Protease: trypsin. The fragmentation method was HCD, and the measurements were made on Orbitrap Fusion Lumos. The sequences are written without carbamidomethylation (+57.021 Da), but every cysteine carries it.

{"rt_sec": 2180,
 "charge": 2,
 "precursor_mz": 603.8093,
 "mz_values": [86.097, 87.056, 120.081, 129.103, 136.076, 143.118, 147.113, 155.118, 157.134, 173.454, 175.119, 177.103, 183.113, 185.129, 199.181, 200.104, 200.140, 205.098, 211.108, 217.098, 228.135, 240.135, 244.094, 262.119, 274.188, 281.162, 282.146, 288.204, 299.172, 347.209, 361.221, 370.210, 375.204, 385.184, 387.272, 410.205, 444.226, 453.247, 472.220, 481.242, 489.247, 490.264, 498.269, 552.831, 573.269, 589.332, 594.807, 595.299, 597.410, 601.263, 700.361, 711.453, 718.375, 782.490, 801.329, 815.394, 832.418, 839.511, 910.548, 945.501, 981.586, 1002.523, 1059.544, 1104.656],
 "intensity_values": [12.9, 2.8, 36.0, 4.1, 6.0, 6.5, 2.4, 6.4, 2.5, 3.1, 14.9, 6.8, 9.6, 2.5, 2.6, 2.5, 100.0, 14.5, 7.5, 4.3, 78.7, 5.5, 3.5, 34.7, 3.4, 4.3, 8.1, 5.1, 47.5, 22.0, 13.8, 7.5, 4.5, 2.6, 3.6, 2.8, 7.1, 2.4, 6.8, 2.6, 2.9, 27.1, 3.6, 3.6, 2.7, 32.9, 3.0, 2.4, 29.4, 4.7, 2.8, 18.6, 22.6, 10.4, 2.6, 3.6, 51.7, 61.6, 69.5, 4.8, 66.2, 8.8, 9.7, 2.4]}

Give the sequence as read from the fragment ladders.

Precursor neutral mass is 1205.604 Da (m/z 603.8093, charge state 2+).

y series, read from the C-terminus, starting from water plus a proton (19.018):
y1 175.119: +156.101 = R
y2 274.188: +99.069 = V
y3 361.221: +87.033 = S
y4 490.264: +129.043 = E
y5 589.332: +99.068 = V
y6 718.375: +129.043 = E
y7 832.418: +114.043 = N
y8 945.501: +113.083 = L/I
y9 1002.523: +57.022 = G
y10 1059.544: +57.021 = G
End of the y ladder to MH+: 147.07 = F

Start at 1.007 (a proton) and follow the b series from the N-terminus:
b2 205.098: +204.091 = perhaps F + G (order unknown)
b3 262.119: +57.021 = G
b4 375.204: +113.085 = L/I
b5 489.247: +114.043 = N

The peptide FGGLNEVESVR is the match, with a theoretical mass of 1205.604 Da. The mass differences alone cannot distinguish L from I.

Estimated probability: 0.99
Interpreted peaks:
mz,ion
228.135,internal GGL
832.418,y7
120.081,immonium F
262.119,b3
589.332,y5
490.264,y4
718.375,y6
347.209,a4
175.119,y1
205.098,b2
361.221,y3
86.097,immonium L/I
1059.544,y10
1002.523,y9
472.220,b5-17
177.103,a2
945.501,y8
601.263,b6-17
375.204,b4
815.394,y7-17
274.188,y2
594.807,parent-18^2
489.247,b5
87.056,immonium N
700.361,y6-18
595.299,parent-17^2